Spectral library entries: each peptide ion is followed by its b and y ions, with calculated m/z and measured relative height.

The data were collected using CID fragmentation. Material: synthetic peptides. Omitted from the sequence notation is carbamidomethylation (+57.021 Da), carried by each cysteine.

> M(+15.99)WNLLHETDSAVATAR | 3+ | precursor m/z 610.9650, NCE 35
175.119 1 y1
246.156 3 y2
259.158 4 y5++
334.122 10 b2
338.193 1 y7++
347.204 26 y3
406.200 4 b6++
418.241 100 y4
448.165 6 b3
470.721 12 b7++
510.751 2 y10++
517.309 90 y5
521.245 16 b8++
561.249 10 b4
579.281 72 y11++
588.346 22 y6
622.274 12 b10++
635.823 13 y12++
657.793 66 b11++
674.333 7 b5
675.378 28 y7
692.365 16 y13++
707.327 42 b12++
742.846 20 b13++
749.386 59 y14++
790.405 17 y8
793.369 9 b14++
811.392 4 b6
842.426 12 y15++
891.453 10 y9
940.435 2 b7
1020.496 6 y10
1041.482 2 b8
1156.509 3 b9
1157.555 3 y11
1314.578 6 b11

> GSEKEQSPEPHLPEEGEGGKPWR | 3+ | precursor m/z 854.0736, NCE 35
402.198 3 b4
422.196 2 b8++
443.730 3 y8++
458.251 12 y3
486.717 2 b9++
508.251 6 y9++
531.241 9 b5
535.243 3 b10++
572.773 2 y10++
586.346 5 y4
603.773 19 b11++
621.299 35 y11++
643.367 8 y5
659.299 8 b6
660.315 35 b12++
677.841 16 y12++
700.389 16 y6
708.841 7 b13++
746.332 18 b7
773.363 5 b14++
794.897 100 y14++
829.432 8 y7
837.884 34 b15++
843.384 4 b8
859.418 2 y15++
866.395 1 b16++
886.453 12 y8
907.945 45 y16++
930.916 7 b17++
951.461 41 y17++
959.427 3 b18++
972.427 38 b9
987.937 2 b19++
1015.496 12 y9
1051.985 6 b20++
1069.480 2 b10
1080.011 31 y19++
1100.511 1 b21++
1144.059 3 y20++
1144.538 11 y10
1193.551 6 b22++
1206.539 7 b11
1208.580 8 y21++
1241.591 94 y11
1319.623 11 b12
1354.675 8 y12

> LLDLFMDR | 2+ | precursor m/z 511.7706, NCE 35
175.119 2 y1
227.175 25 b2
290.146 5 y2
342.202 27 b3
398.687 2 y6++
421.186 31 y3
455.286 17 b4
568.255 47 y4
602.355 11 b5
681.339 17 y5
733.395 2 b6
796.366 100 y6
848.422 1 b7
909.450 4 y7

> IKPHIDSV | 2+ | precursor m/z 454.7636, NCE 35
205.118 4 y2
242.186 23 b2
320.145 1 y3
352.708 2 b6++
396.224 17 b7++
398.222 3 y7++
433.229 2 y4
476.298 4 b4
570.288 1 y5
589.382 4 b5
667.341 100 y6
704.409 5 b6
791.441 1 b7
795.436 2 y7

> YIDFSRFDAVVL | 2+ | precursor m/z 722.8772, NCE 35
231.170 19 y2
277.155 2 b2
330.239 2 y3
392.182 3 b3
401.276 1 y4
465.229 1 b7++
522.743 1 b8++
539.250 2 b4
558.261 6 b9++
584.803 5 y10++
607.796 100 b10++
626.282 2 b5
641.346 5 y11++
657.330 94 b11++
663.371 4 y6
782.383 3 b6
819.472 2 y7
906.504 4 y8
929.452 3 b7
1044.479 6 b8
1053.573 2 y9
1115.516 11 b9
1168.600 7 y10
1214.584 94 b10
1313.652 3 b11

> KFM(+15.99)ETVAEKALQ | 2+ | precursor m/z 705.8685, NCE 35
260.160 11 y2
276.171 2 b2
331.198 5 y3
412.205 2 b7++
423.206 5 b3
459.293 16 y4
540.773 9 b9++
552.249 9 b4
568.287 7 y10++
576.292 32 b10++
588.335 18 y5
632.834 100 b11++
641.821 30 y11++
653.296 7 b5
659.372 27 y6
752.365 32 b6
758.441 14 y7
823.402 23 b7
859.488 16 y8
952.444 41 b8
988.531 9 y9
1080.539 23 b9
1135.566 11 y10
1151.577 16 b10
1264.661 23 b11
1282.635 14 y11

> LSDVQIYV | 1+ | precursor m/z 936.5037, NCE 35
316.150 3 b3
415.219 6 b4
522.292 12 y4
543.277 29 b5
621.361 4 y5
656.361 100 b6
736.388 1 y6
819.425 99 b7

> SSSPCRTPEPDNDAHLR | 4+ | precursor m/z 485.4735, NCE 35
175.071 2 b2
248.653 4 y4++
363.188 2 y6++
388.671 6 b7++
420.702 29 y7++
469.228 10 y8++
474.236 4 y12+++
527.579 4 y13+++
559.930 100 y14+++
582.276 10 y10++
588.925 75 b16+++
617.952 4 y16+++

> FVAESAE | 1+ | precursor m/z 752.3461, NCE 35
219.098 2 y2
247.144 3 b2
306.130 7 y3
318.181 4 b3
435.172 9 y4
447.224 26 b4
506.209 33 y5
534.256 23 b5
605.293 100 b6

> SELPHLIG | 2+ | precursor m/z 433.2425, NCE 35
189.123 25 y2
217.082 71 b2
302.207 4 y3
325.205 10 y6++
330.166 27 b3
339.184 7 b6++
395.727 79 b7++
427.219 1 b4
439.266 3 y4
536.319 66 y5
564.278 1 b5
649.403 100 y6
677.362 12 b6
790.446 2 b7